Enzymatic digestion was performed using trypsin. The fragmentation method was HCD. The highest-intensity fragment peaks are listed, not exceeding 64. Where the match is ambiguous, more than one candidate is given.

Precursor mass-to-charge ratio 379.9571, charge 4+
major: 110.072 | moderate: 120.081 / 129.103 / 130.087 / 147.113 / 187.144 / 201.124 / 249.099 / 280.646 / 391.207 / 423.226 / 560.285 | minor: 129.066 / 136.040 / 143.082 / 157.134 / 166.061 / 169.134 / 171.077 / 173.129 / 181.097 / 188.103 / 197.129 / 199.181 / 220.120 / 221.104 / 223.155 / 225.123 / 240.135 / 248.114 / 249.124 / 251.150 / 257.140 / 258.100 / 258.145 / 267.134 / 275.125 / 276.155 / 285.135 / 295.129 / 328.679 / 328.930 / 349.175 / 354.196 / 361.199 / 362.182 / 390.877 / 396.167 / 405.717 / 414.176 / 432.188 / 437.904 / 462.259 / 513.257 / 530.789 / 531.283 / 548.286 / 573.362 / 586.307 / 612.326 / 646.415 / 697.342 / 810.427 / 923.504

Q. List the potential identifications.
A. NTIQHLIHHFEK
Estimated probability: 0.99
Other contenders: nothing close

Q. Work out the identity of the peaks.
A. 110.07 -> imm H; 120.08 -> imm F; 129.10 -> y1-18; 130.09 -> y1-17; 147.11 -> y1; 188.10 -> a2; 223.16 -> internal-HL-28; 251.15 -> internal-HL; 257.14 -> internal-HF-28; 258.15 -> y2-18; 275.13 -> internal-HH; 276.16 -> y2; 280.65 -> y4(2+); 285.14 -> internal-HF; 349.18 -> y5(2+); 354.20 -> b6(2+); 396.17 -> internal-HFE-18; 405.72 -> y6(2+); 414.18 -> internal-HFE; 423.23 -> y3; 462.26 -> y7(2+); 530.79 -> y8(2+); 560.29 -> y4; 586.31 -> y9-17(2+); 612.33 -> b10-18(2+); 697.34 -> y5; 810.43 -> y6; 923.50 -> y7

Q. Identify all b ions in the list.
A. b6.

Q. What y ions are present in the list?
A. y1, y2, y3, y4, y5, y6, y7 and y8.

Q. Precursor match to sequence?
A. The m/z should be 379.9559 in theory, so the error is +3.1 ppm.